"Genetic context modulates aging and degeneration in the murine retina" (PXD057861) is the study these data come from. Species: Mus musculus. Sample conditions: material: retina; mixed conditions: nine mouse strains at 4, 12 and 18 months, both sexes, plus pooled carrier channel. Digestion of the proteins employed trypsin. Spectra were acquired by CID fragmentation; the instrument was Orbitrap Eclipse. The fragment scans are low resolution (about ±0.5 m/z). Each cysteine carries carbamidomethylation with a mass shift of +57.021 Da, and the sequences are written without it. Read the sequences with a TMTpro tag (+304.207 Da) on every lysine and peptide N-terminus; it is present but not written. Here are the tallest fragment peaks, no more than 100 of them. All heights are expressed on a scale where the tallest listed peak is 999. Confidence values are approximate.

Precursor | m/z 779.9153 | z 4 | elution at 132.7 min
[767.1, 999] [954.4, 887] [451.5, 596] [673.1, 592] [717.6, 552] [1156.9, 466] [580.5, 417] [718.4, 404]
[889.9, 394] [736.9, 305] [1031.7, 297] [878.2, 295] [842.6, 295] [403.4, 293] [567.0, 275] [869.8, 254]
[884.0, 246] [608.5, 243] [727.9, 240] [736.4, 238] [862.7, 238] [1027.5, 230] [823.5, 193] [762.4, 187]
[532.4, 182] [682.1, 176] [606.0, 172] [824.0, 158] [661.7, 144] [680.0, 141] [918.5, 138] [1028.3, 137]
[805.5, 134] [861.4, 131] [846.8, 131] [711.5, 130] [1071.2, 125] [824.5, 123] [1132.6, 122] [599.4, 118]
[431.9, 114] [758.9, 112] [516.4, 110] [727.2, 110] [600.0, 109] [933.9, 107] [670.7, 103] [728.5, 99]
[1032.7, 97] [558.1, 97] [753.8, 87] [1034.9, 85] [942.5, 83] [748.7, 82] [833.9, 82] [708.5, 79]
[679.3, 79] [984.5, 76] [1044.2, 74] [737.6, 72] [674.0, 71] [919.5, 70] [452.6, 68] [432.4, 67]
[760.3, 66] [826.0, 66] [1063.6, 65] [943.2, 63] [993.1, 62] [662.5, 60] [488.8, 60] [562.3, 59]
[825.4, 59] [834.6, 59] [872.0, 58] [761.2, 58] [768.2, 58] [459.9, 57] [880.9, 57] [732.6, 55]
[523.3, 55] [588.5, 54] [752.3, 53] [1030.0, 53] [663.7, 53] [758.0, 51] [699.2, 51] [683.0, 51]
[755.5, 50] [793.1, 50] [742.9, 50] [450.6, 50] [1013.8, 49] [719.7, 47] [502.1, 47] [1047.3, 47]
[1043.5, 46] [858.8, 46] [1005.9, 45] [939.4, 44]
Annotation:
451.5: y1
580.5: y2
805.5: y4
403.4: y4++
862.7: y5
1063.6: y7
532.4: y7++
606.0: y8++
793.1: y11++
842.6: y12++
878.2: y13++
942.5: y14++
993.1: y15++
732.6: b4
861.4: b5
918.5: b6
1031.7: b7
1132.6: b8
717.6: b11++
767.1: b12++
823.5: b13++
954.4: b15++
1071.2: b17++
1156.9: b19++
452.6: y1 isotope
919.5: b6 isotope
1032.7: b7 isotope
Candidate: QLGEEGITTEAVLNFFSNGPQEK
Confidence: secure, 99%
Alternatives: -
Mods: only the fixed ones
Elemental formula: C126[13C]14H220N30[15N]4O45
Error: -0.1 ppm
Cleavages seen: 17 of 22
Protein's organism: Mus musculus
Neutral mass: 3115.632 Da